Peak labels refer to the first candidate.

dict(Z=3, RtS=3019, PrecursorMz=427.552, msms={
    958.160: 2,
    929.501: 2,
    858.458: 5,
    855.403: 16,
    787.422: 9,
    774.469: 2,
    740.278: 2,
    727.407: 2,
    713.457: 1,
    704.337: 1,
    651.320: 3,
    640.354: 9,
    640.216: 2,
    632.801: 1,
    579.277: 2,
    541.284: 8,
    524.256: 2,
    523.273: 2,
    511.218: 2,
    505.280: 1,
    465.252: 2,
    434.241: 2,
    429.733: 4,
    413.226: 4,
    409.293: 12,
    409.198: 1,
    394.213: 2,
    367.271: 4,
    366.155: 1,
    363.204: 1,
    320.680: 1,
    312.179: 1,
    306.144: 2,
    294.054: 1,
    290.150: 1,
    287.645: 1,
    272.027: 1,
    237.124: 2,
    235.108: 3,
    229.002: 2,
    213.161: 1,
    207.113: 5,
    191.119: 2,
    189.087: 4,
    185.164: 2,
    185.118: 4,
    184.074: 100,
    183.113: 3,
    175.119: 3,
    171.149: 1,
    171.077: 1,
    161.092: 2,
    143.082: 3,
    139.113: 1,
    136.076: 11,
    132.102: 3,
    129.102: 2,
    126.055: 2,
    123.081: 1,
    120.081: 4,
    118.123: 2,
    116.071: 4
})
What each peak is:
136.076 → immonium Y
787.422 → y6
640.354 → y5
541.284 → y4
858.458 → y7
120.081 → immonium F
413.226 → y3
429.733 → y7++
189.087 → b2
175.119 → y1
161.092 → a2
306.144 → int(YAA)
929.501 → y8
394.213 → y6++
465.252 → y8++
524.256 → y4-NH3
523.273 → y4-H2O
171.077 → b2-H2O
320.680 → y5++
312.179 → y2
290.150 → int(AAF)
Peptide matches:
#1 STYAAFVQTHR 0.99
Matched intensity: 28%
Cleavages seen: 9 of 10
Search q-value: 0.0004
Protein: HLA class II histocompatibility antigen, DP alpha 1 chain (HLA-DPA1, P20036)
Location: 38-48
Observed mass: 1279.634 Da
Order not shown by the fragments: S1-T2

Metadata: Material from Homo sapiens was analysed. Recorded for this sample: material: primary tumor tissue (colon); clinical group: colorectal adenocarcinoma; extract: HLA class I peptides (W6/32 immunoprecipitation). The samples were not digested with a protease. Instrument used: Orbitrap Ascend.